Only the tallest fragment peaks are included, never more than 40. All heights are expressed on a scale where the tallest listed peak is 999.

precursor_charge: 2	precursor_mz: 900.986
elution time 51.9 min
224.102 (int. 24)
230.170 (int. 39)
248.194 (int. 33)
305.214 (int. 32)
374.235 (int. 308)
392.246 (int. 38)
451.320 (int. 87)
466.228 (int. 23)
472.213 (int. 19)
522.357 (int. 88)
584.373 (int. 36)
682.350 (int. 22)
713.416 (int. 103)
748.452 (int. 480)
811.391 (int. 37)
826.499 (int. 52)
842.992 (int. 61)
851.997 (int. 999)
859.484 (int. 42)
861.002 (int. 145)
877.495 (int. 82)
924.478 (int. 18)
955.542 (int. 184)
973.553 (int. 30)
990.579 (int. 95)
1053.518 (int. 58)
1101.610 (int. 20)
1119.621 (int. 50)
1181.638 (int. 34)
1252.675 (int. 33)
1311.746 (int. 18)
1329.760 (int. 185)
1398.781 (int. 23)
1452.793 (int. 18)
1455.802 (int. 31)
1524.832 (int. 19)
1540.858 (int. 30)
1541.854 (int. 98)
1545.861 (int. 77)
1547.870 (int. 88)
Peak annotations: precursor-H3PO4 2+ at 851.997, y4 at 748.452, y9 at 1329.760, b6-H3PO4 at 955.542, b4-H3PO4 at 713.416, y6 at 990.579, y2 at 522.357, y1 at 451.320, y5 at 877.495, b6 at 1053.518, b5-H3PO4 at 826.499, y7 at 1119.621, y5-H2O at 859.484, b4 at 811.391, b3-H3PO4 at 584.373, b8-H3PO4 at 1181.638, b9-H3PO4 at 1252.675, whole tag at 305.214, y6-NH3 at 973.553, b3 at 682.350, y7-H2O at 1101.610, b1 at 472.213, y9-H2O at 1311.746, b5 at 924.478
Suggested sequence: [TMTpro]-S[Phospho]PLELEPEAK[TMTpro]
Estimated probability: 0.99
Molecular formula: C65[13C]14H132N13[15N]4O27P
Monoisotopic mass: 1799.9567 Da
Protein: DNA damage-binding protein 2 (DDB2, Q92466)
Residues: 26-35
Neutral mass: 1799.957 Da

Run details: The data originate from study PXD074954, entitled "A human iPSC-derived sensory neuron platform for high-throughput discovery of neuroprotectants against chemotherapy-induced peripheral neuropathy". Derived from Homo sapiens. Sample details: run type: fraction series; extract: Fe-NTA phosphopeptide enrichment; fraction: 11. Proteolysis: trypsin. MS/MS on Orbitrap Ascend, fragmentation by HCD.